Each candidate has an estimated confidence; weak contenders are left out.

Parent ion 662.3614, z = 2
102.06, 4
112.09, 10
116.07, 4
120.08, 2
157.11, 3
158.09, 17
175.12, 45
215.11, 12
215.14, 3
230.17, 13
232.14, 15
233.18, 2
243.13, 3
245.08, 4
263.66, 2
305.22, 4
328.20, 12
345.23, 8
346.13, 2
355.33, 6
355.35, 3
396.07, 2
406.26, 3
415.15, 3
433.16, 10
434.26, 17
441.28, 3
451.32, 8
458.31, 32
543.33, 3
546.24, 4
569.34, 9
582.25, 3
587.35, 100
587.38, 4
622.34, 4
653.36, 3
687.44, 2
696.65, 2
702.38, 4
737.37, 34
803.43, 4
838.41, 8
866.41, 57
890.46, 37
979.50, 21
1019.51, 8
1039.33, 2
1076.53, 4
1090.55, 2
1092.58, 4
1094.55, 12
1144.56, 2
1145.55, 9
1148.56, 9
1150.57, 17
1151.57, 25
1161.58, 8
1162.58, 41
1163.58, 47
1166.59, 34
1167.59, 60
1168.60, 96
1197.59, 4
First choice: [TMTpro]-ESTDEILGR
Reliability: 99%
Calculated monoisotopic mass: 1322.7002 Da
Share of listed intensity explained: 53%
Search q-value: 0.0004
Taxon: Mus musculus
Observed mass: 1322.708 Da
Stretches of unproven order: none
Assignments: 102.06 -> immonium E | 112.09 -> immonium R-NH3 | 157.11 -> y1-H2O | 158.09 -> y1-NH3 | 175.12 -> y1 | 215.11 -> y2-NH3 | 215.14 -> int EI-CO | 232.14 -> y2 | 243.13 -> int EI | 245.08 -> int DE | 305.22 -> cleaved tag | 328.20 -> y3-NH3 | 345.23 -> y3 | 346.13 -> int TDE | 406.26 -> a1 | 433.16 -> int STDE | 434.26 -> b1 | 441.28 -> y4-NH3 | 458.31 -> y4 | 569.34 -> y5-H2O | 587.35 -> y5 | 622.34 -> b3 | 653.36 -> precursor-H2O^2 | 702.38 -> y6 | 737.37 -> b4 | 803.43 -> y7 | 838.41 -> a5 | 866.41 -> b5 | 890.46 -> y8 | 979.50 -> b6 | 1092.58 -> b7

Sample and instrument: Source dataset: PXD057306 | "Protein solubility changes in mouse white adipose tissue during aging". This sample is of Mus musculus origin. Recorded for this sample: run type: fraction series; material: white adipose tissue; fraction: basic pH reverse phase fraction 12. Digested with trypsin. The mass spectrometer used was Q Exactive HF, with HCD as the fragmentation method.